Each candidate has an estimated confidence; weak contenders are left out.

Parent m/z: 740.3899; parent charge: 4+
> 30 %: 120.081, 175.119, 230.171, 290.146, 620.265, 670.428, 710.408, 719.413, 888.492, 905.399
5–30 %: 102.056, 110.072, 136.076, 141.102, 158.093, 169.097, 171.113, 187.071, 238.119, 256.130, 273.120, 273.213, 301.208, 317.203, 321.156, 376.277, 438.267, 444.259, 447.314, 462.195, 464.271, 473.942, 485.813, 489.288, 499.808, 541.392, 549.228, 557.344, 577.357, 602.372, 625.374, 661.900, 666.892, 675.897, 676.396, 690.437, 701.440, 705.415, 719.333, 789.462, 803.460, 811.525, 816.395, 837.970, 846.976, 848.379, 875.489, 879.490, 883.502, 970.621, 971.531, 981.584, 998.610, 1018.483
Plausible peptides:
1) (+229.16)-AHPRPPLPPGTSPASTFLGEVASGDDR (99%)
Modifications: a TMT 6/10/11-plex tag on the N-terminus | Calculated monoisotopic mass: 2957.5198 Da | Explained intensity: 72% | Bond coverage: 17 of 26 | Protein: Phosphatidylinositol 3,4,5-trisphosphate 5-phosphatase 2 (Inppl1, Q6P549) | Protein's organism: Mus musculus | Residues whose order the peaks leave open: P3-L7, P8-G10, P13-A14, T16-F17, G24-D25
Interpreted peaks: immonium E (102.056), immonium H (110.072), immonium F (120.081), internal-PA-CO (141.102), y1-NH3 (158.093), internal-PA (169.097), internal-LG (171.113), y1 (175.119), internal-GE (187.071), cleaved tag (230.171), internal-PGT-H2O (238.119), internal-PGT (256.130), y2-NH3 (273.120), a1 (273.213), y2 (290.146), b1 (301.208), b2 (438.267), y4 (462.195), b7++ (499.808), y5 (549.228), y6 (620.265), b10++ (625.374), b11-H2O++ (666.892), b11++ (675.897), b11++ 13C (676.396), b12-H2O++ (710.408), y7 (719.333), b12++ (719.413), b14++ (803.460), b15-H2O++ (837.970), b15++ (846.976), y8 (848.379), b16-H2O++ (888.492), y9 (905.399), a7 (970.621), b7-NH3 (981.584), b7 (998.610), y10 (1018.483)

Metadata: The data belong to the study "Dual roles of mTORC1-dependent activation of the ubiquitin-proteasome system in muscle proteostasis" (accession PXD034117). Biological source: Mus musculus. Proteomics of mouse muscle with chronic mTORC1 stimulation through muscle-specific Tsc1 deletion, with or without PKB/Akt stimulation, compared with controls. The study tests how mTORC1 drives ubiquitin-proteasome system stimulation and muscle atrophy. Peptides were produced with trypsin as the protease. MS instrument: Q Exactive HF.